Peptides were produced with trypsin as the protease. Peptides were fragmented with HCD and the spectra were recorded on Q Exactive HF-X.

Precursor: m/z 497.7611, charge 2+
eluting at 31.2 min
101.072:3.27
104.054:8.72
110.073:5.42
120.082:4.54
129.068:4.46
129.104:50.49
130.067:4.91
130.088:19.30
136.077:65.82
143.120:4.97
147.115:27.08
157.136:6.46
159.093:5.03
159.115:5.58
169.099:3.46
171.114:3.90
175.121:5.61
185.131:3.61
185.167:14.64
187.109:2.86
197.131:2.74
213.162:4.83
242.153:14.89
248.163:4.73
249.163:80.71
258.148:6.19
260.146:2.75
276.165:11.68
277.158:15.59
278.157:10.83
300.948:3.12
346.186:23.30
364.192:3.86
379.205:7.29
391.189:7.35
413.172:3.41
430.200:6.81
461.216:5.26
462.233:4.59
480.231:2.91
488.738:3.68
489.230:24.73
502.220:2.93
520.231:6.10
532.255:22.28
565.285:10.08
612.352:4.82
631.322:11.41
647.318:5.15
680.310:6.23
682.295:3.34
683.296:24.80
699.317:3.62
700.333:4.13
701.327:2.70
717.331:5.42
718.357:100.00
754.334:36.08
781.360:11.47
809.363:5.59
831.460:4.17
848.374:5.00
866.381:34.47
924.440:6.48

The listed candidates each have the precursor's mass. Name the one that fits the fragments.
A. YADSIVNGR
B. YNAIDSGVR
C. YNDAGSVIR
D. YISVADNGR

The answer is D. Totals of matched b and y ions: 2 for A, 2 for B, 1 for C and 8 for D.

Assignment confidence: 0.90
What each peak is: y7 718.36 | a2 249.16 | Imm-Y 136.08 | y3 346.19 | y5 532.26 | b2 277.16 | y6 631.32 | internal SVA 258.15 | y1 175.12 | internal SV-CO 159.12 | y4 461.22 | internal VA-CO 143.12 | internal VA 171.11 | b3 364.19 | internal SV-H2O 169.10 | internal SV 187.11 | y7-NH3 701.33